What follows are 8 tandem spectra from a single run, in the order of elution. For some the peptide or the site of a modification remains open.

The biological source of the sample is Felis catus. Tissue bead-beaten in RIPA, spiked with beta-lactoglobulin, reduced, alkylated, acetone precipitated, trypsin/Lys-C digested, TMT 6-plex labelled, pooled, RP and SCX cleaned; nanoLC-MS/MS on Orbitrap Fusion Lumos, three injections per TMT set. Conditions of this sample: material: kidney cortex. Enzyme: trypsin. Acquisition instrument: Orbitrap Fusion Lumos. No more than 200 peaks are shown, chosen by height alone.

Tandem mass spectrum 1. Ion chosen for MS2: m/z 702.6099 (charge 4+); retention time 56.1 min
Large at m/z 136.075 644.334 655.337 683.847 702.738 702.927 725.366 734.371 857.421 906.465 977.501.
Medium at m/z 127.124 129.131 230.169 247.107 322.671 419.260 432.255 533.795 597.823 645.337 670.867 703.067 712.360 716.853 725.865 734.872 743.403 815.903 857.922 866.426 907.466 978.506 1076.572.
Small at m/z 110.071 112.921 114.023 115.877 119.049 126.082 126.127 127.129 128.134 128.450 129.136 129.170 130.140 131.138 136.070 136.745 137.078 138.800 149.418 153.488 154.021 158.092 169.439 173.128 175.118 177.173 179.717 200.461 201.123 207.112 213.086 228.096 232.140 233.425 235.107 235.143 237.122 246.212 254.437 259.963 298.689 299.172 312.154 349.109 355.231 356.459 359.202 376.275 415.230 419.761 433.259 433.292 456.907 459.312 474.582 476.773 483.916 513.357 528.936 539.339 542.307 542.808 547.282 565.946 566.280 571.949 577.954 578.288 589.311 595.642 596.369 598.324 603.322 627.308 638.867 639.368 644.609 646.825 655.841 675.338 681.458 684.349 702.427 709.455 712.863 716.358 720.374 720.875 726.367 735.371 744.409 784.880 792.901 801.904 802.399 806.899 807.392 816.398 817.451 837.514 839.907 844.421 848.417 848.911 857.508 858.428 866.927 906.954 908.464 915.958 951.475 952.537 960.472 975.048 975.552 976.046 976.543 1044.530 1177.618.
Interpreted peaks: y1 +R at 175.118, y2 +G at 232.140, y4 +VT at 432.255, y5 +D at 547.282, y6 +P at 644.334, y6^2 at 322.671, y7 +V at 743.403, y8 +Y at 906.465, y9 +A at 977.501, y10 +V at 1076.572, y11 +T at 1177.618, y11^2 at 589.311, b2 +[+229.1629]-KT at 459.312, b3 +H at 596.369, b3^2 at 298.689, b4 +I at 709.455, b4^2 at 355.231, b5 +Q at 837.514, b5^2 at 419.260, b6 +D at 952.537, b6^2 at 476.773, b7^2 +N at 533.795, b8^2 +Q at 597.823, b9^2 +D at 655.337, b10^2 +G at 683.847, b11^2 +T at 734.371, b12^2 +Y at 815.903, b13^2 +T at 866.426, b13^3 at 577.954, b14^2 +V at 915.958, b15^2 +A at 951.475, y1-17 at 158.092, y4-17 at 415.230, y6-17 at 627.308, y9-17 at 960.472, y13-18^2 at 712.360, b9-17^2 at 646.825, b10-17^2 at 675.338, b11-18^2 at 725.366, b12-18^2 at 806.899, b13-18^2 at 857.421, b14-18^2 at 906.954, a4 at 681.458, TV-28 internal at 173.128, TV internal at 201.123, AY-28 internal at 207.112, PD internal at 213.086, AY internal at 235.107, VPD internal at 312.154, imm. H at 110.071, imm. Y at 136.075, tag ion at 230.169, reporter at 126.127, reporter at 127.124, reporter at 127.129, reporter at 128.134, reporter at 129.131, reporter at 129.136, reporter at 130.140, reporter at 131.138, imm. Y 13C at 137.078, b5^2 13C at 419.761, y4 13C at 433.259, b13^3 13C at 578.288, b8^2 13C at 598.324, y6 13C at 645.337, b9^2 13C at 655.841, b10^2 13C at 684.349, y13-18^2 13C at 712.863, b11-18^2 13C at 725.865, b11-18^2 13C2 at 726.367, b11^2 13C at 734.872, b11^2 13C2 at 735.371, y7 13C at 744.409, b12^2 13C at 816.398, b13-18^2 13C at 857.922, b13-18^2 13C2 at 858.428, b13^2 13C at 866.927, y8 13C at 907.466, y8 13C2 at 908.464, y9 13C at 978.506
Likeliest peptide: [+229.1629]-KTHIQDNQDGTYTVAYVPDVTGR, medium; else K[+229.1629]THIQDNQDGTYTVAYVPDVTGR, very low
Localization is not certain.
Neutral mass: 2806.410 Da

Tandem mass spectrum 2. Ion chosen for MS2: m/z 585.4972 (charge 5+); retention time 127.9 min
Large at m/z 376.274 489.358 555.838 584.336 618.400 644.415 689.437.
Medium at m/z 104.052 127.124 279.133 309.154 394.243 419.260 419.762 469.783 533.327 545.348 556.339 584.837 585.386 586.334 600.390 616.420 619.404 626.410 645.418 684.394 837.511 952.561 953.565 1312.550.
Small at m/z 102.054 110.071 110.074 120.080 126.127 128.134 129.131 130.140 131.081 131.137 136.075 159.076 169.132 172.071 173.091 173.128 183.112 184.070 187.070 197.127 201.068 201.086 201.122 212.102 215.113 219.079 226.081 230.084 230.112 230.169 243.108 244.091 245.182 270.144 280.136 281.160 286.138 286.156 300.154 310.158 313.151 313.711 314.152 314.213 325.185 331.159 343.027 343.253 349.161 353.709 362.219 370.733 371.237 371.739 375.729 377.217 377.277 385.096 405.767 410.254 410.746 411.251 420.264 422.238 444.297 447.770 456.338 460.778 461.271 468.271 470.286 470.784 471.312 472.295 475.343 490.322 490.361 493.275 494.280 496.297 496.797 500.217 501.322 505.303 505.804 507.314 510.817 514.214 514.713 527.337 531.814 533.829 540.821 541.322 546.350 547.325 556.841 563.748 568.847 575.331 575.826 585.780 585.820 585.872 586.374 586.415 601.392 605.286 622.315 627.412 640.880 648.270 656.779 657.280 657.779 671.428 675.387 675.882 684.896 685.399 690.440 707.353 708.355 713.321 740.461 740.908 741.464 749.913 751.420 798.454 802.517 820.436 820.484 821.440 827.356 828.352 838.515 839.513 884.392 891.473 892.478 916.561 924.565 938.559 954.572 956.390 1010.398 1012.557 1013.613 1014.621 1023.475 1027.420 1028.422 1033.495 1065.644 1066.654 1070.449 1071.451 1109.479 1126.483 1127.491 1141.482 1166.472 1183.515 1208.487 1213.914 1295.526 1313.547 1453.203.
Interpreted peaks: y1 +K[+229.1629] at 376.274, y2 +L at 489.358, y2^2 at 245.182, y3^2 +H at 313.711, y4 +N at 740.461, y4^2 at 370.733, y5 +P at 837.511, y5^2 at 419.260, y6 +T at 938.559, y6^2 at 469.783, y7^2 +A at 505.303, y8^2 +A at 540.821, y10^2 +LS at 640.880, y11^2 +S at 684.394, y12^2 +M at 749.913, b2 +NG at 172.071, b3 +A at 243.108, b9 at 956.390, b10 +A at 1027.420, b10^2 at 514.214, b11 +V at 1126.483, b11^2 at 563.748, b12 +G at 1183.515, b13 +E at 1312.550, b13^2 at 656.779, b14^2 +I at 713.321, y4-17^2 at 362.219, y5-17 at 820.484, y5-17^2 at 410.746, y6-18^2 at 460.778, y6-17^2 at 461.271, y7-18^2 at 496.297, y8-18^2 at 531.814, y9-18^2 at 575.331, y11-18^2 at 675.387, y12-18^2 at 740.908, b3-17 at 226.081, b10-17 at 1010.398, b12-17 at 1166.472, b13-17 at 1295.526, b13-17^2 at 648.270, a3 at 215.113, SA-28 internal at 131.081, SA internal at 159.076, AT internal at 173.091, SL-28 internal at 173.128, SL-18 internal at 183.112, EG internal at 187.070, MS-18 internal at 201.068, EA internal at 201.086, SL internal at 201.122, PN internal at 212.102, MS internal at 219.079, SAA internal at 230.112, NE internal at 244.091, ATP internal at 270.144, VGE internal at 286.138, EAV internal at 300.154, TPN internal at 313.151, SAAT internal at 331.159, PNH internal at 349.161, imm. E at 102.054, imm. M at 104.052, imm. H at 110.071, imm. F at 120.080, tag ion at 230.169, reporter at 126.127, reporter at 127.124, reporter at 128.134, reporter at 129.131, reporter at 130.140, reporter at 131.137, y3^2 13C at 314.213, y4^2 13C at 371.237, y4^2 13C2 at 371.739, y1 13C at 377.277, y5-17^2 13C at 411.251, y5^2 13C at 419.762, y5^2 13C2 at 420.264, y6^2 13C at 470.286, y6^2 13C2 at 470.784, y2 13C at 490.361, y7-18^2 13C at 496.797, y7^2 13C at 505.804, b10^2 13C at 514.713, y8^2 13C at 541.322, b13^2 13C at 657.280, b13^2 13C2 at 657.779, y11-18^2 13C at 675.882, y11^2 13C at 684.896, y11^2 13C2 at 685.399, y4 13C at 741.464, y5 13C at 838.515, y5 13C2 at 839.513, b10 13C at 1028.422, b11 13C at 1127.491, b13 13C at 1313.547
Likeliest peptide: NGANEGFHEAVGEIMSLSAATPNHLK[+229.1629], high
Mass error: -0.0 ppm | Neutral mass: 2922.450 Da | Stretches of unproven order: N1-G2, N4-E9, L17-S18

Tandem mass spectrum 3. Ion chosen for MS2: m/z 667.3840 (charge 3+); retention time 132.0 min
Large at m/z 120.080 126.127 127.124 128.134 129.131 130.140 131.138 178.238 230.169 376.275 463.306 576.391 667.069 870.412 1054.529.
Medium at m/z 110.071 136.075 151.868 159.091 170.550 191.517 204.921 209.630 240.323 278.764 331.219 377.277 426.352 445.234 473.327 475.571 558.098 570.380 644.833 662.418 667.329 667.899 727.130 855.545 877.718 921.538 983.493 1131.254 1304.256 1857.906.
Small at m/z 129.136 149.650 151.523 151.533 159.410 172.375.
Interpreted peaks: y1 +K[+229.1629] at 376.275, y2 +S at 463.306, y3 +L at 576.391, b8 at 870.412, b9 +L at 983.493, b10 +A at 1054.529, imm. H at 110.071, imm. Y at 136.075, tag ion at 230.169, reporter at 126.127, reporter at 127.124, reporter at 128.134, reporter at 129.131, reporter at 129.136, reporter at 130.140, reporter at 131.138, y1 13C at 377.277
Likeliest peptide: VAGHDINYLALSGILSK[+229.1629], fairly high
Mass error: -0.2 ppm | Neutral mass: 1999.130 Da | Stretches of unproven order: V1-Y8, L11-I14

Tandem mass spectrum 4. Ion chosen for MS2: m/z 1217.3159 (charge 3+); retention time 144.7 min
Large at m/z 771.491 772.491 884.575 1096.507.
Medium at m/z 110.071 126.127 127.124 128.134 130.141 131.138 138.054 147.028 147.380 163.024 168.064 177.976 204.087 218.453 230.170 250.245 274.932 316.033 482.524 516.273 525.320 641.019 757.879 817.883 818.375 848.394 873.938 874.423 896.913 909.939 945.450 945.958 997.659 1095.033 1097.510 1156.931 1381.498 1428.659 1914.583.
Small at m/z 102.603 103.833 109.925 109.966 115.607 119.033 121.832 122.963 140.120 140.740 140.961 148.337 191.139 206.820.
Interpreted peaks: nothing assigned
Likeliest peptide: not identified
Neutral mass: 3648.926 Da

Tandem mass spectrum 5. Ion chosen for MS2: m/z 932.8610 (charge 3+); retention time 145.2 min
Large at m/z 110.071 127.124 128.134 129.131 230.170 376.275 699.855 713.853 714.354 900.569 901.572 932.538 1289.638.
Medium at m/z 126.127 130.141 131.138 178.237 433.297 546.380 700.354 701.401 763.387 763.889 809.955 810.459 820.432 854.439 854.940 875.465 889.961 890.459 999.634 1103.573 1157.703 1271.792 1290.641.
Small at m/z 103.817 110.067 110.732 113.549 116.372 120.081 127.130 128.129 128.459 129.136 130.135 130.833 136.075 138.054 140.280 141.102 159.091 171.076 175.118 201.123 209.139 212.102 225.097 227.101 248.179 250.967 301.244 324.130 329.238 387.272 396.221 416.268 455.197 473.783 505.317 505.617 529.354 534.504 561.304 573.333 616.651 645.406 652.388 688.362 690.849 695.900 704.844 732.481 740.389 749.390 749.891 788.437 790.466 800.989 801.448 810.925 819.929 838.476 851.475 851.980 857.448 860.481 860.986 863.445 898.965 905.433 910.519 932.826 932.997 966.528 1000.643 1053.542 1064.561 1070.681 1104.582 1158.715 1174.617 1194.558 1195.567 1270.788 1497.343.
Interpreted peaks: y1 +K[+229.1629] at 376.275, y2 +G at 433.297, y3 +L at 546.380, y5 +SV at 732.481, y7 +PA at 900.569, y8 +V at 999.634, y9 +A at 1070.681, y10 +S at 1157.703, y11 +I at 1270.788, b1 +[+229.1629]-V at 329.238, b2 +S at 416.268, b3 +L at 529.354, b5 +GD at 701.401, b6 +S at 788.437, b7 +S at 875.465, b9 +LD at 1103.573, b10 +A at 1174.617, b11 +D at 1289.638, b12^2 +H at 713.853, b13^2 +V at 763.387, b14^2 +I at 819.929, b15^2 +S at 863.445, b16^2 +A at 898.965, y15-17^2 at 838.476, b7-18 at 857.448, b12-18^2 at 704.844, b14-18^2 at 810.925, b15-18^2 at 854.439, b16-18^2 at 889.961, a1 at 301.244, SL internal at 201.123, ADH internal at 324.130, imm. H at 110.071, tag ion at 230.170, reporter at 126.127, reporter at 127.124, reporter at 127.130, reporter at 128.129, reporter at 128.134, reporter at 129.131, reporter at 129.136, reporter at 130.135, reporter at 130.141, reporter at 131.138, b12^2 13C at 714.354, b13^2 13C at 763.889, b14^2 13C at 820.432, b15-18^2 13C at 854.940, b16-18^2 13C at 890.459, y7 13C at 901.572, y8 13C at 1000.643, b9 13C at 1104.582, y10 13C at 1158.715, y11 13C at 1271.792, b11 13C at 1290.641
Likeliest peptide: [+229.1629]-VSLGDSSLDADHVISAVPASVLGK[+229.1629] with an M+1 precursor, high
Neutral mass: 2795.561 Da (M+1 peak) | Stretches of unproven order: G4-D5, L8-D9, P18-A19, S20-V21

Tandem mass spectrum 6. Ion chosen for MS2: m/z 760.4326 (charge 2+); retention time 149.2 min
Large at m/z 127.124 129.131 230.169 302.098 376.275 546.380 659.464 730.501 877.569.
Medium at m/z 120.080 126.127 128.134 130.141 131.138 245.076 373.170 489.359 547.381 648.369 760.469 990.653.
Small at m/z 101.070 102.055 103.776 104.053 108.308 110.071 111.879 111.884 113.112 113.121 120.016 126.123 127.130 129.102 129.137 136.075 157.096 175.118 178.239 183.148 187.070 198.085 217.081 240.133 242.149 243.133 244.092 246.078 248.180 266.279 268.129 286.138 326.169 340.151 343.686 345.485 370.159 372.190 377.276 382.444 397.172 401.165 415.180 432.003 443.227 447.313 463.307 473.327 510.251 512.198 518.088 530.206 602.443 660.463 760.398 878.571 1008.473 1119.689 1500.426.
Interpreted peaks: y1 +K[+229.1629] at 376.275, y2 +I at 489.359, y3 +G at 546.380, y4 +I at 659.464, y5 +A at 730.501, y6 +F at 877.569, y7 +L at 990.653, y8 +E at 1119.689, b2 +DE at 245.076, b3 +G at 302.098, b4 +V at 401.165, b5 +E at 530.206, b5-18 at 512.198, a2 at 217.081, a4 at 373.170, GV-28 internal at 129.102, GV internal at 157.096, EG internal at 187.070, AIG internal at 242.149, EL internal at 243.133, EGV-18 internal at 268.129, EGV internal at 286.138, EGVE internal at 415.180, imm. E at 102.055, imm. F at 120.080, tag ion at 230.169, reporter at 126.123, reporter at 126.127, reporter at 127.124, reporter at 127.130, reporter at 128.134, reporter at 129.131, reporter at 129.137, reporter at 130.141, reporter at 131.138, b2 13C at 246.078, y1 13C at 377.276, y3 13C at 547.381, y4 13C at 660.463, y6 13C at 878.571
Likeliest peptide: DEGVELFAIGIK[+229.1629], high
Mass error: +0.7 ppm | Neutral mass: 1518.851 Da | Stretches of unproven order: D1-E2

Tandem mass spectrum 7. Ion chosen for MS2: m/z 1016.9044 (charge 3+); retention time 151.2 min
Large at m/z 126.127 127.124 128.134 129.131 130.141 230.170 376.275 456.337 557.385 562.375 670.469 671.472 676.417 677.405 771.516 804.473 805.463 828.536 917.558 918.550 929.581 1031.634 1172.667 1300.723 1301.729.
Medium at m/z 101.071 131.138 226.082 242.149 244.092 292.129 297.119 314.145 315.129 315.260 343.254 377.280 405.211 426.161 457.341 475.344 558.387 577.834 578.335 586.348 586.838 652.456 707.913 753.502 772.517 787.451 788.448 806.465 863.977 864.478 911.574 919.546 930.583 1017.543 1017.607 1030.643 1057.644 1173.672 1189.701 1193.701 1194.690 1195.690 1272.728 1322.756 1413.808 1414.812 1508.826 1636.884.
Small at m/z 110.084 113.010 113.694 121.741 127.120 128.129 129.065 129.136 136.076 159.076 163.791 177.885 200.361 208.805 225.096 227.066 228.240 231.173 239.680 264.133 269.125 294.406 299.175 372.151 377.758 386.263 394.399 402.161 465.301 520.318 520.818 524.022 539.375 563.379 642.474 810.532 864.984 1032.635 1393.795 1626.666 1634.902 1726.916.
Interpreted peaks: y1 +K[+229.1629] at 376.275, y2 +V at 475.344, y3 +S at 562.375, y4 +N at 676.417, y5 +Q at 804.473, y6 +L at 917.558, y7 +L at 1030.643, y8 +Y at 1193.701, y9 +Q[+0.9840] at 1322.756, y10 +A at 1393.795, b1 +[+229.1629]-I at 343.254, b2 +I at 456.337, b3 +T at 557.385, b4 +I at 670.469, b5 +T at 771.516, b6 +G at 828.536, b7 +T at 929.581, b8 +Q at 1057.644, b9 +D at 1172.667, b10 +Q at 1300.723, b11 +I at 1413.808, y5-17 at 787.451, b3-18 at 539.375, b4-18 at 652.456, b5-18 at 753.502, b6-18 at 810.532, b7-18 at 911.574, a1 at 315.260, a4 at 642.474, a10 at 1272.728, TG internal at 159.076, QI internal at 242.149, QD internal at 244.092, QNA internal at 314.145, NAQ[+0.9840] internal at 315.129, QDQ internal at 372.151, GTQD internal at 402.161, imm. Q at 101.071, imm. Y at 136.076, tag ion at 230.170, reporter at 126.127, reporter at 127.120, reporter at 127.124, reporter at 128.129, reporter at 128.134, reporter at 129.131, reporter at 129.136, reporter at 130.141, reporter at 131.138, tag ion 13C at 231.173, y1 13C at 377.280, b2 13C at 457.341, b3 13C at 558.387, y3 13C at 563.379, b4 13C at 671.472, b5 13C at 772.517, y5-17 13C at 788.448, b7 13C at 930.583, b9 13C at 1173.672, b10 13C at 1301.729, b11 13C at 1414.812
Likeliest peptide: [+229.1629]-IITITGTQDQIQNAQ[+0.9840]YLLQNSVK[+229.1629], low; else [+229.1629]-IITITGTQDQIQNAQYLLQN[+0.9840]SVK[+229.1629], very low; else [+229.1629]-IITITGTQDQIQNAQYLLQ[+0.9840]NSVK[+229.1629], very low
Localization is not certain.
Neutral mass: 3047.691 Da

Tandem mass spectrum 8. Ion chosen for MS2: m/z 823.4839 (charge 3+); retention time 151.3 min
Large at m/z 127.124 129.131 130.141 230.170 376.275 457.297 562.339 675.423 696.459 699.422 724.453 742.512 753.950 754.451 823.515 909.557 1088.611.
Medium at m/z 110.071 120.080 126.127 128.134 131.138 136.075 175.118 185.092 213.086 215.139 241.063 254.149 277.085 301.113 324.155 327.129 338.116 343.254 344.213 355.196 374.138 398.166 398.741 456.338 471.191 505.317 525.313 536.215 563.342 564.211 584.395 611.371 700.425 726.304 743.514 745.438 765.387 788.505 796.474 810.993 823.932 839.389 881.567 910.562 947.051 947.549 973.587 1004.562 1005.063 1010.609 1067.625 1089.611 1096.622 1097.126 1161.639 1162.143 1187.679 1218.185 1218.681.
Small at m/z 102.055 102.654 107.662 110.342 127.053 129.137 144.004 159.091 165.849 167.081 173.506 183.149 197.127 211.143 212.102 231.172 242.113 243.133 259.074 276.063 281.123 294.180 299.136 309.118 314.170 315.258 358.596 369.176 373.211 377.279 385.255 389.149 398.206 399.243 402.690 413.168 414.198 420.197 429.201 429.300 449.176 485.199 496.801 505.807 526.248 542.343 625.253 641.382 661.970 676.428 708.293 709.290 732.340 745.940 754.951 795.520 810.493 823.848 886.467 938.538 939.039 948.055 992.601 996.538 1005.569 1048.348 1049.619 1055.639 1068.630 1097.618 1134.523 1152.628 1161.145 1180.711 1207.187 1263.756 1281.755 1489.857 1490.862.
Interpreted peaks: y1 +K[+229.1629] at 376.275, y2 +E at 505.317, y3 +G at 562.339, y4 +I at 675.423, y5 +I at 788.505, y7 +GQ at 973.587, y8 +N[+0.9840] at 1088.611, y9 +V at 1187.679, b1 +[+229.1629]-L at 343.254, b2 +I at 456.338, b3 +Q at 584.395, b4 +D at 699.422, b5 +P at 796.474, b6 +I at 909.557, b7 +T at 1010.609, b8 +G at 1067.625, b9 +L at 1180.711, b10 +T at 1281.755, b7-18 at 992.601, b8-18 at 1049.619, b10-18 at 1263.756, a1 at 315.258, a6 at 881.567, N[+0.9840]GQ internal at 301.113, N[+0.9840]GQI internal at 414.198, imm. E at 102.055, tag ion at 230.170, reporter at 126.127, reporter at 127.124, reporter at 128.134, reporter at 129.131, reporter at 129.137, reporter at 130.141, reporter at 131.138, tag ion 13C at 231.172, y1 13C at 377.279, y3 13C at 563.342, y4 13C at 676.428, b4 13C at 700.425, b6 13C at 910.562, b8 13C at 1068.630, y8 13C at 1089.611
Likeliest peptide: [+229.1629]-LIQDPITGLTVN[+0.9840]GQIIGEK[+229.1629], fairly high
Mass error: -0.2 ppm | Neutral mass: 2467.430 Da | Stretches of unproven order: G13-Q14